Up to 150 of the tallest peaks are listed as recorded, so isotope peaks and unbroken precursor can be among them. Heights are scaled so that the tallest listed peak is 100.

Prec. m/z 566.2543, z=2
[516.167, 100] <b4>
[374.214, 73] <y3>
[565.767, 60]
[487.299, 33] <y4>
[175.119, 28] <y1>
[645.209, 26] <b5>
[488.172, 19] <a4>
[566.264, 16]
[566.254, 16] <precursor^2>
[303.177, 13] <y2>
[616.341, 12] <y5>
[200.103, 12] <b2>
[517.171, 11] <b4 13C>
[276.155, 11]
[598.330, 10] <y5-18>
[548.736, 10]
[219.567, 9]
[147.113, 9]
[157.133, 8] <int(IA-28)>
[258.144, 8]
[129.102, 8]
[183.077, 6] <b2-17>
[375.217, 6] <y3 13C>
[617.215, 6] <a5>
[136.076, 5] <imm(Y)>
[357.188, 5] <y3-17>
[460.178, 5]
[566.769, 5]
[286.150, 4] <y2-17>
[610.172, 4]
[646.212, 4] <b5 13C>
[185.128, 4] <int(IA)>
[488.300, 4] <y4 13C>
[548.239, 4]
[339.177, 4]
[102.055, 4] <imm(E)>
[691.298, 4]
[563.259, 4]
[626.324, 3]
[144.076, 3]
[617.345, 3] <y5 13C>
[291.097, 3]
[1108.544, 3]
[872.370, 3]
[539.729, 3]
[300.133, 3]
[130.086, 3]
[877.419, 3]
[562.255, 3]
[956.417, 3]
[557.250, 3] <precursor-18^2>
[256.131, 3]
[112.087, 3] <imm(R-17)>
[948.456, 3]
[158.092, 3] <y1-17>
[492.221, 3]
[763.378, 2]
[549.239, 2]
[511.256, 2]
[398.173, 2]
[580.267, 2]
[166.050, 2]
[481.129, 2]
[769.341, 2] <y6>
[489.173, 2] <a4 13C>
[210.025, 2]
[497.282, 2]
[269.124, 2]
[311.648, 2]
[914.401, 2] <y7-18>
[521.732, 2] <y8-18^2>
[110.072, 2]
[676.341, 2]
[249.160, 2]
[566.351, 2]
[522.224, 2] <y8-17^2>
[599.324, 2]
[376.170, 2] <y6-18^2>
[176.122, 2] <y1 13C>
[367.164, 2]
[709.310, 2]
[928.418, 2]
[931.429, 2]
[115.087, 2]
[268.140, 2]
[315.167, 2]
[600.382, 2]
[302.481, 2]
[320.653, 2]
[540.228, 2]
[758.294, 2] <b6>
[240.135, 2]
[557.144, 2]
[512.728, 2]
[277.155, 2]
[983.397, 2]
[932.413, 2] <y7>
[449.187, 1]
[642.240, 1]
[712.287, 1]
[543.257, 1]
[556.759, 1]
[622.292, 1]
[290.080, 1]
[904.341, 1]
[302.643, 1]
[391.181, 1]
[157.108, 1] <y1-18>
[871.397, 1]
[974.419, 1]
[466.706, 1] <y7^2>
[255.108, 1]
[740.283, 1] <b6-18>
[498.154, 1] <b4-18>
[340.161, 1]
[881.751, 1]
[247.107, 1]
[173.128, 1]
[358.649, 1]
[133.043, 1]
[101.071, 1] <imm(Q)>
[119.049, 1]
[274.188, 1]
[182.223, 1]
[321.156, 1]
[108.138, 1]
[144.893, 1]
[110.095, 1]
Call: AQYEEIAQR + an aluminium ion in place of three protons (+23.958 Da) (site open) [90%]
Neutral mass: 1130.494 Da

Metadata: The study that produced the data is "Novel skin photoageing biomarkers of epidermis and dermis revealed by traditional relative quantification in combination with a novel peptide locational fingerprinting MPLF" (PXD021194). The sample derives from Homo sapiens. Recorded for this sample: material: skin epidermis. Cleaved with trypsin. How were the spectra acquired? On Q Exactive, using HCD.